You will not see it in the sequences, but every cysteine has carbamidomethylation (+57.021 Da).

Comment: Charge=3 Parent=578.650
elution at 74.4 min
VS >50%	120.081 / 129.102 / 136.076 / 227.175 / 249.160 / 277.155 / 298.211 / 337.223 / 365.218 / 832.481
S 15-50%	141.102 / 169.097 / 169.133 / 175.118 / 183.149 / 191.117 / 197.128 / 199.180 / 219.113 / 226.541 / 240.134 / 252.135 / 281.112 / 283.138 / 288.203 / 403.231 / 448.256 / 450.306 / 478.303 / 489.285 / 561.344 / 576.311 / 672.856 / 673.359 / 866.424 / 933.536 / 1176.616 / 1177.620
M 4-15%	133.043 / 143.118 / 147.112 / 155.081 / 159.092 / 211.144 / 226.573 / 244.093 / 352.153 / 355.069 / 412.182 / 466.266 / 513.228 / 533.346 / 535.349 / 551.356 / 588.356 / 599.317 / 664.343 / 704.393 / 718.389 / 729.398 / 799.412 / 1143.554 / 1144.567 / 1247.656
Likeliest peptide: LYLPANETPFVWRK (0.99)
PTMs: none | Molecular formula: C84H124N20O20 | Calculated monoisotopic mass: 1732.9301 Da | Intensity explained: 38% | Bonds covered: 8 of 13 | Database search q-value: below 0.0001 | Protein's organism: Fervidobacterium pennivorans | Precursor neutral mass: 1732.928 Da
Annotation: 120.08 is F immonium; 129.10 is y1-H2O; 136.08 is Y immonium; 147.11 is y1; 159.09 is W immonium; 249.16 is a2; 277.16 is b2; 283.14 is PAN internal; 412.18 is PANE internal; 513.23 is PANET internal; 588.36 is y4; 664.34 is y11-NH3^2; 672.86 is y11^2; 673.36 is y11^2+i; 729.40 is y12^2; 832.48 is y6; 933.54 is y7; 1176.62 is y9; 1177.62 is y9+i; 1247.66 is y10

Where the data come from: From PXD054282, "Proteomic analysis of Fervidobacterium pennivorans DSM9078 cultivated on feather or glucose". Species: Fervidobacterium pennivorans DSM 9078. Conditions of this sample: strain: DSM 9078; genome: CP003260. Cleavage enzyme: trypsin. Recorded on Orbitrap Exploris 480.